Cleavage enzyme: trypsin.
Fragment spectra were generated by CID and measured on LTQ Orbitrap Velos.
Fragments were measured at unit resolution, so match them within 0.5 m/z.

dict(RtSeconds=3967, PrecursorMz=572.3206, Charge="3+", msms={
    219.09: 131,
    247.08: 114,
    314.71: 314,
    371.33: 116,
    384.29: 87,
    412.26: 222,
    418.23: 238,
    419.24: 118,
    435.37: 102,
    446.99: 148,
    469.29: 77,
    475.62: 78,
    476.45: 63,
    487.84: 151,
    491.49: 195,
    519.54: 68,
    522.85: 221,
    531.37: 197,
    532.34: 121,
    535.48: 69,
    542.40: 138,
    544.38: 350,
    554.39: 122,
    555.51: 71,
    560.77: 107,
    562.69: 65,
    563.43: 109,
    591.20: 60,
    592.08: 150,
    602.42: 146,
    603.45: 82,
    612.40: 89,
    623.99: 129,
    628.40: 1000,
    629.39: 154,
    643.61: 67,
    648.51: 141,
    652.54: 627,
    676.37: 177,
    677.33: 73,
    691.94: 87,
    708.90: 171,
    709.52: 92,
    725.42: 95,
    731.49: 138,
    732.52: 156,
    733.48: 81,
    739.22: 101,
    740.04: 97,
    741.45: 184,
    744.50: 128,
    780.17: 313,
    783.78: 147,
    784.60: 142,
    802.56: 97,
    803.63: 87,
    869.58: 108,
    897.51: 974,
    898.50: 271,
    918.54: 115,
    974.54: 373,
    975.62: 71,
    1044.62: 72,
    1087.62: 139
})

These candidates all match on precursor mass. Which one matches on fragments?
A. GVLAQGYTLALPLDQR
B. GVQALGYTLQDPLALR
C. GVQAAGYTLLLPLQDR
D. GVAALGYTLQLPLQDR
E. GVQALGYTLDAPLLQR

GVAALGYTLQLPLQDR (D). b and y ions matched: 11 for A, 3 for B, 9 for C, 20 for D and 3 for E.

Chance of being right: 99%
Identified fragments: y5^2+ = 314.71, y6^2+ = 371.33, a5 = 384.29, b5 = 412.26, y3 = 418.23, y7^2+ = 435.37, b6 = 469.29, b10^2+ = 487.84, y4 = 531.37, b11-H2O^2+ = 535.48, y9^2+ = 542.40, b11^2+ = 544.38, y10^2+ = 623.99, y5 = 628.40, y5 M+1 = 629.39, y11-H2O^2+ = 643.61, y11^2+ = 652.54, y12^2+ = 708.90, y6 = 741.45, y13^2+ = 744.50, y14^2+ = 780.17, y7 = 869.58, b10 = 974.54, b10 M+1 = 975.62, b11 = 1087.62